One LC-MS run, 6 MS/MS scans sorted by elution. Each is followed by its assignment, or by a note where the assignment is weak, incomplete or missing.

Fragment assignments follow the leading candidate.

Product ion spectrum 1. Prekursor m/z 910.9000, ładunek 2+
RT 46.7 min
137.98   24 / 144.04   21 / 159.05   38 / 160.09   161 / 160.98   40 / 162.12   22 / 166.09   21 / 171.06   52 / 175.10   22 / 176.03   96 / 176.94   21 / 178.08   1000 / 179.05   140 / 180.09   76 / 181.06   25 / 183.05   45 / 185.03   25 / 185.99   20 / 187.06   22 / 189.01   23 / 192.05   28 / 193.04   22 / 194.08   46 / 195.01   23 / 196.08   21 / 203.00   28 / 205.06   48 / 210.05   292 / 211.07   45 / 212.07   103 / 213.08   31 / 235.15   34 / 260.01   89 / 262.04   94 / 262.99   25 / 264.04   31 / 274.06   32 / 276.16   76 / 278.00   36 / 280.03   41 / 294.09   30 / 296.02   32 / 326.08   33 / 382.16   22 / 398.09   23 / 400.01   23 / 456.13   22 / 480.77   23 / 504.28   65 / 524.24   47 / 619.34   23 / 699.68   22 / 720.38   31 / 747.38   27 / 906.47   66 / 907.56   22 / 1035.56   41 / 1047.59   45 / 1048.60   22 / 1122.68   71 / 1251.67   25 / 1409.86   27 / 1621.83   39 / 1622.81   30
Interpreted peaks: Imm-W (159.05), y1 (175.10), b2-NH3 (183.05), y2 (276.16), y4 (504.28), y5 (619.34), y6 (720.38), y7 (906.47), y7 M+1 (907.56), y8 (1035.56), y9 (1122.68), y10 (1251.67), y12 (1409.86), y14 (1621.83), y14 M+1 (1622.81)
Best match: AQPDGTESEWTDVETR [0.90]
Precursor mass error: -0.3 ppm
Backbone bonds with an ion: 11 of 15
Residues whose order the peaks leave open: A1-Q2, P3-D4, G5-T6, V13-E14

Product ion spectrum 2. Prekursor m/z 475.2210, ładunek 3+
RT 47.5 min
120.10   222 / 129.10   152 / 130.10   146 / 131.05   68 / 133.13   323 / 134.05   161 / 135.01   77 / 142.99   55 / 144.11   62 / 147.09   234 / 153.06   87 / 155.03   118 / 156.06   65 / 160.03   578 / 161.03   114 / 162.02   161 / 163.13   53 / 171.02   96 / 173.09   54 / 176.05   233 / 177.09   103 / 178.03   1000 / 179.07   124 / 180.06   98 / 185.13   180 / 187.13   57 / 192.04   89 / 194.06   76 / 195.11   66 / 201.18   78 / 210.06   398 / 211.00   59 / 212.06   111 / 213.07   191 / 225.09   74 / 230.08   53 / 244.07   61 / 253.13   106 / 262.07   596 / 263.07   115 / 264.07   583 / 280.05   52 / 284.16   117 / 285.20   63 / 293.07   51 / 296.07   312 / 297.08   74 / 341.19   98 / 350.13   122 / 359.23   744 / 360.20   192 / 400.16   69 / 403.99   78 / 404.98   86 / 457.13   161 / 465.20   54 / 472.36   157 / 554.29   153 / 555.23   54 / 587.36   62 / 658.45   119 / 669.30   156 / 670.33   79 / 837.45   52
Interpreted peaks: Imm-F (120.10), y1-H2O (129.10), y1 (147.09), a2 (185.13), b2 (213.07), y2-H2O (244.07), y2 (262.07), y3-H2O (341.19), y3 (359.23), y3 M+1 (360.20), b4 (465.20), y4 (472.36), y5 (587.36), y6 (658.45), b6 (669.30), b6 M+1 (670.33), b8 (837.45)
Best match: DPN(deam)HFGPADLPDK [0.95]
Precursor mass error: -0.3 ppm
Backbone bonds with an ion: 9 of 12
Residues whose order the peaks leave open: D1-P2, N3-H4, F5-G6

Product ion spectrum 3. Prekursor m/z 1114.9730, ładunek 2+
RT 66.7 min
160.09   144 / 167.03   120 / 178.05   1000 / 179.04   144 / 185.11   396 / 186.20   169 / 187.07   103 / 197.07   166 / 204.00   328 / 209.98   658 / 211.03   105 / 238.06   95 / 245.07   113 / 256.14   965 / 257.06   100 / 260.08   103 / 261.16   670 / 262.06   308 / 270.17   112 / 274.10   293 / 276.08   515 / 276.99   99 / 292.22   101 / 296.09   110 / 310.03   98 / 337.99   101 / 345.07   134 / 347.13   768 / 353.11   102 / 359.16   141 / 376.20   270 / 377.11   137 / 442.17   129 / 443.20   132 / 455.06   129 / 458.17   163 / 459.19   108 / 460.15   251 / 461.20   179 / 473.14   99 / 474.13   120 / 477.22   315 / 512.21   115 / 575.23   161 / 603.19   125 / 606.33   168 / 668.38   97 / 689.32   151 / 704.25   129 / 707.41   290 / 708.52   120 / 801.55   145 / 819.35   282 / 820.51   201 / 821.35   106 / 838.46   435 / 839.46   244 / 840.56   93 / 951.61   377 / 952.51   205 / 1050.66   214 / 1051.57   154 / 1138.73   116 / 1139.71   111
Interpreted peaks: y2 (261.16), b2 (276.08), b3 (347.13), y3-NH3 (359.16), y3 (376.20), b4-H2O (442.17), b4 (460.15), y4 (477.22), b5 (575.23), y5 (606.33), y6-H2O (689.32), b6 (704.25), y6 (707.41), y6 M+1 (708.52), b7 (819.35), y7 (838.46), y7 M+1 (839.46), y8 (951.61), y8 M+1 (952.51), y9 (1050.66), y9 M+1 (1051.57)
Best match: DC(cam)ALDEDTC(cam)VVIMTETN(deam)NK [0.65]; else DC(cam)ALDEDTC(cam)VVIMTETNN(deam)K [0.35]
Too few site-determining ions to place the modification firmly.

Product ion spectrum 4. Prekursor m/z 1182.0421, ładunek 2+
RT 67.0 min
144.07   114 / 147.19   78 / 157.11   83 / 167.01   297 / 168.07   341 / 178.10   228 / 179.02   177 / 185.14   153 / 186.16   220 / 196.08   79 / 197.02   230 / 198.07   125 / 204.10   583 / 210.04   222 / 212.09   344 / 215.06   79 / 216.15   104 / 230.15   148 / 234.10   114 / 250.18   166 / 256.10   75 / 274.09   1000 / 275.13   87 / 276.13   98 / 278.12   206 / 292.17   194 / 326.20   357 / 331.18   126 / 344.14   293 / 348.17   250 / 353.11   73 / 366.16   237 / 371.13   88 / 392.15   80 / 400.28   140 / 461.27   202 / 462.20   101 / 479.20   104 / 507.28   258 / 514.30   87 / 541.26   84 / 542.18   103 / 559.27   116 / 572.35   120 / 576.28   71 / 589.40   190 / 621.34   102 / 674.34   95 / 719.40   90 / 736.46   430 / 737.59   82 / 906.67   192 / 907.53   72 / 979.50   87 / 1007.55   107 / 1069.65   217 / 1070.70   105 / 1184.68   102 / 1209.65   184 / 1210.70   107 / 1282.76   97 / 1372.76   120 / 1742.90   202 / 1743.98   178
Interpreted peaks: y1 (147.19), b2-H2O (212.09), y2-H2O (216.15), b2 (230.15), y2 (234.10), b3-H2O (326.20), y3-NH3 (331.18), b3 (344.14), y3 (348.17), y4 (461.27), a4 (479.20), b4 (507.28), y5-NH3 (572.35), y5 (589.40), b5 (621.34), y6-NH3 (719.40), y6 (736.46), y6 M+1 (737.59), y8 (906.67), y8 M+1 (907.53), y9 (1069.65), y9 M+1 (1070.70), y10 (1184.68), y12 (1372.76), y16 (1742.90), y16 M+1 (1743.98)
Best match: (cam)-ATNYNPGSESTDYGIFQINSK [0.75]

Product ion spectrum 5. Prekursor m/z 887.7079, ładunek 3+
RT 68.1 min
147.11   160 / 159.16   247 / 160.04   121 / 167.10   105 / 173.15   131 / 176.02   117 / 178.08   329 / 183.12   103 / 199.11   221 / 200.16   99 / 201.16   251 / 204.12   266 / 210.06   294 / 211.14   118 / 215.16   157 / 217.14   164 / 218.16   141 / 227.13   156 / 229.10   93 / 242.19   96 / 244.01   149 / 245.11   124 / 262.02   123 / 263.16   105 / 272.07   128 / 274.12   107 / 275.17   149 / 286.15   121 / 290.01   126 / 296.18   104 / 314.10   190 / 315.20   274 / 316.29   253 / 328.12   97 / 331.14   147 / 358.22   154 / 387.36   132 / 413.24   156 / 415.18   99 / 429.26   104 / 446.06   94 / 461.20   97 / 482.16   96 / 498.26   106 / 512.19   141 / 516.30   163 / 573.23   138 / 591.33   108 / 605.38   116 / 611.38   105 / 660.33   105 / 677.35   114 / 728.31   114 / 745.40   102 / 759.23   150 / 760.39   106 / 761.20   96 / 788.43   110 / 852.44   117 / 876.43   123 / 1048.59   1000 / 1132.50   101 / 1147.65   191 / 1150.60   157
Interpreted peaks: y1 (147.11), y2-NH3 (201.16), y2 (218.16), b2 (274.12), b3 or y3 (331.14), y10 2+ (611.38), y5-NH3 (660.33), y5 (677.35), y18 2+ (1048.59), y9-H2O (1132.50), y9 (1150.60)
Best match: WSGFSDGAIEC(cam)ETAENTEE(cam)C(cam)IAK [0.35]

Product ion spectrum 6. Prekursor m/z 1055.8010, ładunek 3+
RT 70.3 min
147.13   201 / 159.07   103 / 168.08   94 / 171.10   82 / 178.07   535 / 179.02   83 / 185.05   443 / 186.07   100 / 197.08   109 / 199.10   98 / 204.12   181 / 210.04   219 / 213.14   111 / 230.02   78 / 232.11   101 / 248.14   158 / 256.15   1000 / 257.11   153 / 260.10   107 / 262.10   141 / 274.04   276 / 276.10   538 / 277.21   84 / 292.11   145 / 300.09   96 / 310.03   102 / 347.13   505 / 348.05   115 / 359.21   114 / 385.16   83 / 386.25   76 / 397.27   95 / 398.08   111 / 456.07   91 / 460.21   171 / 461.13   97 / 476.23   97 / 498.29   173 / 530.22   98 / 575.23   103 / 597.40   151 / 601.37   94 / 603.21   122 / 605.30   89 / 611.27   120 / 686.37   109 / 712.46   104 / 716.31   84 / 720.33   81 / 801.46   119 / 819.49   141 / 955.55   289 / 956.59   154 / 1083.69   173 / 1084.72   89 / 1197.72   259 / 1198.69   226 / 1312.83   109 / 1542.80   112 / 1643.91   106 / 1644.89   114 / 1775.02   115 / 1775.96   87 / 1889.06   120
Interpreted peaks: y1 (147.13), y3 2+ (199.10), a2 (248.14), b2 (276.10), b3 (347.13), y3 (397.27), b4 (460.21), y4 (498.29), b5 (575.23), y5 (597.40), b6-H2O (686.37), y6 (712.46), y9 (955.55), y9 M+1 (956.59), y10 (1083.69), y10 M+1 (1084.72), y11 (1198.69), y12 (1312.83), y14 (1542.80), y15 (1643.91), y15 M+1 (1644.89)
Best match: DC(cam)ALDEDTC(cam)VVIMTETNN(deam)KGSVDVTSYK [0.50]; else DC(cam)ALDEDTC(cam)VVIMTETN(deam)NKGSVDVTSYK [0.45]
Too few site-determining ions to place the modification firmly.

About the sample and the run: Digest: trypsin. Fragmentation type: HCD. The fragment scans are low resolution (about ±0.5 m/z).